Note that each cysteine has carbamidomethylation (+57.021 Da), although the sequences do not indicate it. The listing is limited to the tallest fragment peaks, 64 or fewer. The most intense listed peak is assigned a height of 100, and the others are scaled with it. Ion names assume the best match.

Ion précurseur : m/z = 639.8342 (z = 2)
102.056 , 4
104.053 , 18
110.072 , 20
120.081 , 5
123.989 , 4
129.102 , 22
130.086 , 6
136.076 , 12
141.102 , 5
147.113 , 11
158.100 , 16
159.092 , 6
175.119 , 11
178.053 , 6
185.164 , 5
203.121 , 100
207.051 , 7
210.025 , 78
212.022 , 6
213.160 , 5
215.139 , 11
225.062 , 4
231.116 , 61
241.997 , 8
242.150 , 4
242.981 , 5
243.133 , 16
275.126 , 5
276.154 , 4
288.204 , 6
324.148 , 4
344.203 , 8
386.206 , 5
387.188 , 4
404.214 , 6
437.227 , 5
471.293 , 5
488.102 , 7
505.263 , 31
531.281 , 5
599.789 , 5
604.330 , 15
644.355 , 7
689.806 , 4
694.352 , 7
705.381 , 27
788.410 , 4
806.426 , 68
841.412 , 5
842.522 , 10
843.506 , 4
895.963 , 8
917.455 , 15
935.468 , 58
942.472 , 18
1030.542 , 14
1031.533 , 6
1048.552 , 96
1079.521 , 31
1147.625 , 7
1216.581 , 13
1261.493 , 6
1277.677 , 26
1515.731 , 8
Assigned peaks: 147.11: y1; 276.15: y2; 404.21: y3; 505.26: y4; 604.33: y5; 705.38: y6; 806.43: y7; 935.47: y8; 1048.55: y9; 1147.63: y10; 231.12: b2; 344.20: b3; 129.10: y1-H2O; 130.09: y1-NH3; 386.21: y3-H2O; 387.19: y3-NH3; 788.41: y7-H2O; 917.46: y8-H2O; 1030.54: y9-H2O; 1031.53: y9-NH3; 203.12: a2; 185.16: int VL-CO; 213.16: int VL; 215.14: int LE-CO; 243.13: int LE; 102.06: immonium E; 104.05: immonium M
Plausible peptides:
1. MVLETTVTQEK, 99%
Modifications: none | Theoretical neutral mass: 1277.6537 Da | Error: +0.1 ppm | Intensity explained: 62% | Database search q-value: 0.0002 | Species: Acanthamoeba castellanii | Residues whose order the peaks leave open: none

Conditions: The biological source of the sample is Acanthamoeba castellanii str. Neff. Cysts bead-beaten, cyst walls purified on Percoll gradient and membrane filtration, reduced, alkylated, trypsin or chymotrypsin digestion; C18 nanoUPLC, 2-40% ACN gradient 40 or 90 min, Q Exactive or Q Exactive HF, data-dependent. Conditions of this sample: strain: Neff; material: purified mature cyst walls. Digestion of the proteins employed trypsin.